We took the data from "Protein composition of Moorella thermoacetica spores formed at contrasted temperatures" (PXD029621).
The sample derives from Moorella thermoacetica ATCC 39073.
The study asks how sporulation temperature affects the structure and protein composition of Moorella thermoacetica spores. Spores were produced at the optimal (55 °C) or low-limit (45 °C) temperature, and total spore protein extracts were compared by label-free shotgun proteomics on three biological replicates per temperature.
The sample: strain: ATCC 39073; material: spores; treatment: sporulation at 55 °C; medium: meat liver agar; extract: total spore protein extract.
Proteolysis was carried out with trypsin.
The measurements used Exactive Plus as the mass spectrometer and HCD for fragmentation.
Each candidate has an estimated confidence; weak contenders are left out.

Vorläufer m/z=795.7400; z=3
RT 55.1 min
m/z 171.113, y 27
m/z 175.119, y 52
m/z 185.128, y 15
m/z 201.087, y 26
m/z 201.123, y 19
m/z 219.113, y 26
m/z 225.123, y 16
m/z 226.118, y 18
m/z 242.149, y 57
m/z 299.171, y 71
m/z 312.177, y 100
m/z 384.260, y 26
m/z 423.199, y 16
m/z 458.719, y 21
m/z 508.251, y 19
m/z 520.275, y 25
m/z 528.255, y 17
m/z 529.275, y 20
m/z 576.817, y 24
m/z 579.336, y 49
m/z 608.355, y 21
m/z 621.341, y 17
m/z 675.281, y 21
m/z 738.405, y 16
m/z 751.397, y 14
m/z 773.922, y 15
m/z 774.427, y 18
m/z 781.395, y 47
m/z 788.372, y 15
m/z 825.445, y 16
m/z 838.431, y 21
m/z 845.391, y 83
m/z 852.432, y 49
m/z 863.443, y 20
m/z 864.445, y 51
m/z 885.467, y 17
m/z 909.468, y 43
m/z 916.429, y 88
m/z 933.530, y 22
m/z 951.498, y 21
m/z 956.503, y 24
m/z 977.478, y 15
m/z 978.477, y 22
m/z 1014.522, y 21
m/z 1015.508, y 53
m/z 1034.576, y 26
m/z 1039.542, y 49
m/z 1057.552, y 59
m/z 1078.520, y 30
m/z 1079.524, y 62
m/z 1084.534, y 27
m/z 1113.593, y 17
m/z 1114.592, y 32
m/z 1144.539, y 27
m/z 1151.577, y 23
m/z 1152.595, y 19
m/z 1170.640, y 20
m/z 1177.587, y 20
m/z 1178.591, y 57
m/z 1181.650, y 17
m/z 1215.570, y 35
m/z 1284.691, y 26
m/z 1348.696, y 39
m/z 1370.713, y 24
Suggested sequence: KVITANEEATIAEVAGLM(ox)TDHR
Estimated probability: 0.99
Other contenders: none
PTMs: oxidation on M18; Chemical formula: C100H169N29O36S; Calculated mass: 2384.2006 Da; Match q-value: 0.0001; Stretches of unproven order: K1-V2, I3-E8, T19-D20
Explained peaks:
y1: 175.119
y2: 312.177
y4: 528.255
y5: 675.281
y6: 788.372
y7: 845.391
y7^2+: 423.199
y8: 916.429
y8^2+: 458.719
y9^2+: 508.251
y10: 1144.539
y11: 1215.570
y20^2+: 1079.524
b8: 885.467
b9: 956.503
b10: 1057.552
b10^2+: 529.275
b11: 1170.640
b12^2+: 621.341
b13: 1370.713
y7-64: 781.395
y8-64: 852.432
y9-64: 951.498
y11-64: 1151.577
b10-18: 1039.542
b10-18^2+: 520.275
b11-18^2+: 576.817
internal VA: 171.113
internal IA: 185.128
internal EA: 201.087
internal AGL: 242.149